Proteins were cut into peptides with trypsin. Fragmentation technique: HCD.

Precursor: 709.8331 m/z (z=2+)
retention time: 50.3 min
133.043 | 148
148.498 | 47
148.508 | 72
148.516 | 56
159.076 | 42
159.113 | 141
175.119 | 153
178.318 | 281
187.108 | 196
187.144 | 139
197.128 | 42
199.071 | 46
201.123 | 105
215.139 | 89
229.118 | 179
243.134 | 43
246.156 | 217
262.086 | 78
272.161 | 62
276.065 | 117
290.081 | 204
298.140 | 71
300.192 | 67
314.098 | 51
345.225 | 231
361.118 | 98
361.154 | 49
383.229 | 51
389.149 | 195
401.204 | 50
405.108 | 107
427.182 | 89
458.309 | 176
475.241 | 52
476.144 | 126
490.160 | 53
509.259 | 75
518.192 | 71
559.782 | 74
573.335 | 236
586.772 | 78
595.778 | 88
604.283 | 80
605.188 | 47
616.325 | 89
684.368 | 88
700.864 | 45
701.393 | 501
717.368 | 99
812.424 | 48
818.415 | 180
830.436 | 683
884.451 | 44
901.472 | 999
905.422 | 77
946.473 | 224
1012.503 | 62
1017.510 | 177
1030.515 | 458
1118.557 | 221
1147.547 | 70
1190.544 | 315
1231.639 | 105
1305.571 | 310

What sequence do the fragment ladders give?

From precursor m/z 709.8331 and charge 2+, the neutral mass comes to 1417.652 Da.

y series, reading in from the C-terminus, initial value water plus a proton (19.018):
y1 175.119: +156.101 = R
y2 246.156: +71.037 = A
y3 345.225: +99.069 = V
y4 458.309: +113.084 = L/I
y5 573.335: +115.026 = D
y6 701.393: +128.058 = Q
y7 830.436: +129.043 = E
y8 901.472: +71.036 = A
y9 1030.515: +129.043 = E
y10 1190.544: +160.029 = C(+57.02)
y11 1305.571: +115.027 = D
Delta mass, final y ion to intact peptide (MH+): 113.09 = L/I

The b series is read from the N-terminus and starts from a proton (1.007):
b2 229.118: +228.111 = a gap, perhaps D + L/I, or E + V, or M + P
b3 389.149: +160.031 = C(+57.02)
b4 518.192: +129.043 = E

Record: peptide IDC(+57.02)EAEQDIVAR, matched; mass 1417.651 Da, calculated. The steps do not tell L from I, so the letters chosen there are not shown by the ladders.

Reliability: confident
What each peak is: immonium C(cam) at 133.04 | y1 at 175.12 | a2 at 201.12 | b2 at 229.12 | y2 at 246.16 | int C(+57.02)E-CO at 262.09 | int DC(+57.02) at 276.07 | int C(+57.02)E at 290.08 | y3 at 345.23 | int C(+57.02)EA at 361.12 | a3 at 361.15 | b3 at 389.15 | int DC(+57.02)E at 405.11 | y4 at 458.31 | int DC(+57.02)EA at 476.14 | int C(+57.02)EAE at 490.16 | b4 at 518.19 | y5 at 573.34 | y10-H2O 2+ at 586.77 | y10 2+ at 595.78 | y6-NH3 at 684.37 | y6 at 701.39 | y7-H2O at 812.42 | y7 at 830.44 | y8-NH3 at 884.45 | y8 at 901.47 | y9-H2O at 1012.50 | y9 at 1030.52 | y10 at 1190.54 | y11 at 1305.57
Probably co-isolated: SVLTAQTIEHYR, charge 2, m/z 709.38; its peaks: b2 at 187.11 | b3 at 300.19 | y3 at 475.24 | y4 at 604.28 | y5 at 717.37 | y6 at 818.42 | y7 at 946.47 | y8 at 1017.51 | y9 at 1118.56 | y10 at 1231.64